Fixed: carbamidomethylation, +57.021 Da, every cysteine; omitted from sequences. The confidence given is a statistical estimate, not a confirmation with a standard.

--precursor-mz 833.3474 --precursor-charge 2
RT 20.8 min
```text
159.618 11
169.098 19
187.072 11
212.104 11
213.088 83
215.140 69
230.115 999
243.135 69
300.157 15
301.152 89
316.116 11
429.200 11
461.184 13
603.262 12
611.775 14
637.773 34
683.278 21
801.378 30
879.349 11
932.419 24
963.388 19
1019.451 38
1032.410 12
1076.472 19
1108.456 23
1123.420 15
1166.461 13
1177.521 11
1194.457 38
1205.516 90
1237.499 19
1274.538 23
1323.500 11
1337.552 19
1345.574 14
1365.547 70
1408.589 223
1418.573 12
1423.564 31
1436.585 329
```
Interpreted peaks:
230.115,y2 +PN
301.152,y3 +A
461.184,y4 +C
1108.456,y10
1237.499,y11 +E
1423.564,y13 +GE
243.135,b2 +LE
300.157,b3 +G
429.200,b4 +E
801.378,b7 +ESR
932.419,b8 +M
1019.451,b9 +S
1076.472,b10 +G
1205.516,b11 +E
603.262,b11++
1365.547,b12 +C
683.278,b12++
1436.585,b13 +A
212.104,y2-H2O
213.088,y2-NH3
1418.573,b13-H2O
215.140,a2
1177.521,a11
1337.552,a12
1408.589,a13
169.098,AP internal
187.072,EG internal
316.116,EGE internal
Match: LEGEESRMSGECAPN
P(correct): 99%
Also possible: none
Chemical formula: C64H104N20O28S2; Calculated mass: 1664.6770 Da; Precursor error: +1.9 ppm; Explained intensity: 92%; Cleavages seen: 11 of 14; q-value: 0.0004; Observed mass: 1664.680 Da; Residues whose order the peaks leave open: L1-E2, S6-R7, P14-N15

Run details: Species: Homo sapiens. Sample conditions: method: Orbitrap Fusion Lumos, chymotrypsin digest, EThcD. Digestion enzyme: chymotrypsin. Fragmentation method: HCD.